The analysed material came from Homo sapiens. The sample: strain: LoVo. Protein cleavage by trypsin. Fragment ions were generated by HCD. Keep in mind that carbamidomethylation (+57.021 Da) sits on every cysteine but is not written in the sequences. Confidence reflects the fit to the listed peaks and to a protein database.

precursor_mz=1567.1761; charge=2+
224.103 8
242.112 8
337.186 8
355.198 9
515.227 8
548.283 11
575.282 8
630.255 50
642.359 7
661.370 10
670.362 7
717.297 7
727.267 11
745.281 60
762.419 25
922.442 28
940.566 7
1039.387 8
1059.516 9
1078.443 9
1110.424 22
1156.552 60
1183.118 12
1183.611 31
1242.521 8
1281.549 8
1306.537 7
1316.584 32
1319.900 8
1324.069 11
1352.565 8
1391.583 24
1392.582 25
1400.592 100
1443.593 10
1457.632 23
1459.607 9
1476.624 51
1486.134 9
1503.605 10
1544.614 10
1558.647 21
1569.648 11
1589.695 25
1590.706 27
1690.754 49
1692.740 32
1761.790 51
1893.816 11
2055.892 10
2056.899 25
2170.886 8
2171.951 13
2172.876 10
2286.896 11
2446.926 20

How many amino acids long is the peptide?
A total of 26 residues.

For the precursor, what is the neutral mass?
3132.338 Da, which is the difference m/z − 1.00728 multiplied by 2.

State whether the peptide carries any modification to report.
No, nothing to report.

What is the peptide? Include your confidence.
1) YGIPGSICDDYMATLCCPHCTLCQIK, 0.99

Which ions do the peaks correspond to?
1400.592  y23++
1156.552  y9
1476.624  y11
1761.790  y14
630.255  PGSICD internal
1690.754  y13
1316.584  y10
922.442  y7
1590.706  y12 isotope
762.419  y6
1589.695  y12
1391.583  y23-H2O++
1558.647  prec-NH3++
548.283  y4
661.370  y5
1443.593  b13
1544.614  b14
2055.892  y16
1059.516  y8
1078.443  b10
1459.607  y11-NH3
355.198  IPGS internal
515.227  PGSIC internal
2170.886  y17
575.282  b6
242.112  PGS internal
224.103  PGS-H2O internal
670.362  b7-H2O

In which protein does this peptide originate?
Placenta-specific gene 8 protein (PLAC8, Q9NZF1), residues 78 to 103.

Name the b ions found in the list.
b6, b10, b13 and b14.